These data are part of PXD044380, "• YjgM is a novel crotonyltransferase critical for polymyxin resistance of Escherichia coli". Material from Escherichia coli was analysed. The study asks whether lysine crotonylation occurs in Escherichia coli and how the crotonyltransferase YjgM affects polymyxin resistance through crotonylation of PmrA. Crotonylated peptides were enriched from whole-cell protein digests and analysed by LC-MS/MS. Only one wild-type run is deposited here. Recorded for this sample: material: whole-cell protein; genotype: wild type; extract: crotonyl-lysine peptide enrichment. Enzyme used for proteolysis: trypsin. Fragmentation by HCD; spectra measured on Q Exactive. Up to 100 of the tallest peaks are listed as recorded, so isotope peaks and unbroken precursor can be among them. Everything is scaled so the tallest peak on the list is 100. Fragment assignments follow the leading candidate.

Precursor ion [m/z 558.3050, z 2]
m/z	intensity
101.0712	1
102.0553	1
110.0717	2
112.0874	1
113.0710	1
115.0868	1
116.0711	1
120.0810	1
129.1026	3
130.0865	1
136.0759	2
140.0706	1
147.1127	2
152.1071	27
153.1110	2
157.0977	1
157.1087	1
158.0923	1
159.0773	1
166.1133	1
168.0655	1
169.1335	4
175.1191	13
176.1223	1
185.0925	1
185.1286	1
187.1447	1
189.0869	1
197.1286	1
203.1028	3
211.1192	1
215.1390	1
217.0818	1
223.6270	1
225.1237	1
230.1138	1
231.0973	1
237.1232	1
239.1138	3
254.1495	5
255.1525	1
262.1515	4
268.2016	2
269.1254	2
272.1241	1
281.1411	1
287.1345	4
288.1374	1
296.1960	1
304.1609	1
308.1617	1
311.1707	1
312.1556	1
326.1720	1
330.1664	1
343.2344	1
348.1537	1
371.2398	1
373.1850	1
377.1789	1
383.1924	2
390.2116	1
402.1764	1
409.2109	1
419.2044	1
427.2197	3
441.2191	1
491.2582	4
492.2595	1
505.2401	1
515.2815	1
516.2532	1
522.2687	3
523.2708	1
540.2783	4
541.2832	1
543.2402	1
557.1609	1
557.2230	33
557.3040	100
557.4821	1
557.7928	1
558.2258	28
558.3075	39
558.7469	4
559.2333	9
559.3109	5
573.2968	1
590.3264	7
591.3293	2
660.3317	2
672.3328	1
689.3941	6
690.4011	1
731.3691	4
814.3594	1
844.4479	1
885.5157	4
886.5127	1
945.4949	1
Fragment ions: imm. Q 101.0712, imm. E 102.0553, imm. R-17 112.0874, y1-18 157.1087, y1-17 158.0923, y1 175.1191, y1 iso1 176.1223, a2 203.1028, b2 231.0973, y2 262.1515, y3-17 373.1850, y3 390.2116, b3-18 409.2109, b3 427.2197, y4 491.2582, y4 iso1 492.2595, prec^2+ 558.3075, y5-17 573.2968, y5 590.3264, y5 iso1 591.3293, y6 689.3941, y6 iso1 690.4011, y7 885.5157, y7 iso1 886.5127
Interpretation: TEK[Crotonyl]VVTQSR (0.99)
Modifications: crotonylation on K3
Chemical formula: C47H82N14O17
Calculated monoisotopic mass: 1114.5982 Da
Precursor error: -2.5 ppm
Matched intensity: 25%
Source protein: Putative uric acid sigma-54-dependent transcriptional regulator UacR (uacR, Q46802)
Location: 71-79
Species: Escherichia coli